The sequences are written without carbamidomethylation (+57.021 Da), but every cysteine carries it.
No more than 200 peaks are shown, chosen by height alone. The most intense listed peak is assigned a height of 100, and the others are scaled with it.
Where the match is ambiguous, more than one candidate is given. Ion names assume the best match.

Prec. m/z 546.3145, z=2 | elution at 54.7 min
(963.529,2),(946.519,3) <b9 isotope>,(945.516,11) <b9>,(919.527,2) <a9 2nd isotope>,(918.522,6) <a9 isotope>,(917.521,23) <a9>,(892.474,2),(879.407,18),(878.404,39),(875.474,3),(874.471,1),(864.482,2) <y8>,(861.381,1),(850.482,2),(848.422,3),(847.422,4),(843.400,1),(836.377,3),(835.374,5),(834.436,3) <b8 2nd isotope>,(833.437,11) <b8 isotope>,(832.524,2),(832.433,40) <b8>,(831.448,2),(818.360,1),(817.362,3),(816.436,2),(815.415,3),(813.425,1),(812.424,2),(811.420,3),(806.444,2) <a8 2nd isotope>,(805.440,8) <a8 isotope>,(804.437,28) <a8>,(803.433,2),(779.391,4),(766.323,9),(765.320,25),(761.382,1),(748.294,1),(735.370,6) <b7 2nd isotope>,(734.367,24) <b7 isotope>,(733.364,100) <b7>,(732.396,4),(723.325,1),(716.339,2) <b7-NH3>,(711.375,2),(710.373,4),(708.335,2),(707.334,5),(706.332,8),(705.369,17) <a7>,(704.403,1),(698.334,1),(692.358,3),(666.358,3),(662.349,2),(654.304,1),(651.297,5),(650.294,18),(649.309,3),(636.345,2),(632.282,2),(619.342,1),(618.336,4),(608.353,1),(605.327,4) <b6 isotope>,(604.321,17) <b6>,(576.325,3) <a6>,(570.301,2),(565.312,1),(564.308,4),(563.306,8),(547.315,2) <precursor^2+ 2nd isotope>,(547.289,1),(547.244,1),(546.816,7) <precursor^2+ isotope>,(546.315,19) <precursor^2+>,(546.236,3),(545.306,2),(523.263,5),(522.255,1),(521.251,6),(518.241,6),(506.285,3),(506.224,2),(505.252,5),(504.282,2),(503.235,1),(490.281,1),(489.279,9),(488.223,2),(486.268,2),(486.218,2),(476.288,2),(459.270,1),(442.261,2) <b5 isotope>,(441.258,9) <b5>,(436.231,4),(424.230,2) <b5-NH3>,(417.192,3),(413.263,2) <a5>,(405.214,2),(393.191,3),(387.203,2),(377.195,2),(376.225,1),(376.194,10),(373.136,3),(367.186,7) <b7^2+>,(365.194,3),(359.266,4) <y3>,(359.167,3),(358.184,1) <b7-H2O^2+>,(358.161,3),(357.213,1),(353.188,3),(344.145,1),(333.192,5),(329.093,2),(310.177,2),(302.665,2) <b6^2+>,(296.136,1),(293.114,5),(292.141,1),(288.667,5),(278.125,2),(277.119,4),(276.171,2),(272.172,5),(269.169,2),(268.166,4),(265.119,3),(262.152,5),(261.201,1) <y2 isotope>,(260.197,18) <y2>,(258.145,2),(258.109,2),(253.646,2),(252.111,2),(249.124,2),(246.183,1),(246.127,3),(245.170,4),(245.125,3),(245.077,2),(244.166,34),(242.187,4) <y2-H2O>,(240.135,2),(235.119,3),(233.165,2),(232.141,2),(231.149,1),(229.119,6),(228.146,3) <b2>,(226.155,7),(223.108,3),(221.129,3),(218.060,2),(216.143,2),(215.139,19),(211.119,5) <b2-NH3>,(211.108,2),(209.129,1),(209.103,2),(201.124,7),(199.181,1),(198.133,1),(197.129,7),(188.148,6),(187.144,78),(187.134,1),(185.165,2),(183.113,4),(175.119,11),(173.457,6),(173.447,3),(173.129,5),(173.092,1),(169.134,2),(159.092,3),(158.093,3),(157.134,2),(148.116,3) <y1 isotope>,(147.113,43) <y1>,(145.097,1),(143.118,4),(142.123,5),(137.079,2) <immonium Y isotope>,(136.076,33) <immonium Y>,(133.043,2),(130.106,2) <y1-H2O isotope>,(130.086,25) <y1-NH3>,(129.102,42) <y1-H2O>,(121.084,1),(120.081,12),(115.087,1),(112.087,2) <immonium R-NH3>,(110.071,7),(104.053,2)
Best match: ARGGVYEVLK [99%]
Mods: none
Formula: C49H82N14O14
Precursor error: +0.9 ppm
Backbone bonds with an ion: 6 of 9
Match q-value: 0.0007
Protein match: Probable D-serine dehydratase (dsdA, Q8RFX6)
Residues: 116-125
Organism: Fusobacterium nucleatum
Stretches of unproven order: A1-R2, G3-V5
Looks chimeric with: TIIDEQMSR (2+), giving y1 175.12, b2 215.14, y2 262.15, y3 393.19, y4 521.25, y5 650.29, y6 765.32, y7 878.40

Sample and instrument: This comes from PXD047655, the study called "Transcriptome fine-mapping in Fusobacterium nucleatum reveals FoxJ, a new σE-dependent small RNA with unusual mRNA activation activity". Source organism: Fusobacterium nucleatum subsp. nucleatum ATCC 23726. Enzyme used for proteolysis: trypsin. The instrument was Orbitrap Fusion, and the fragmentation method was HCD.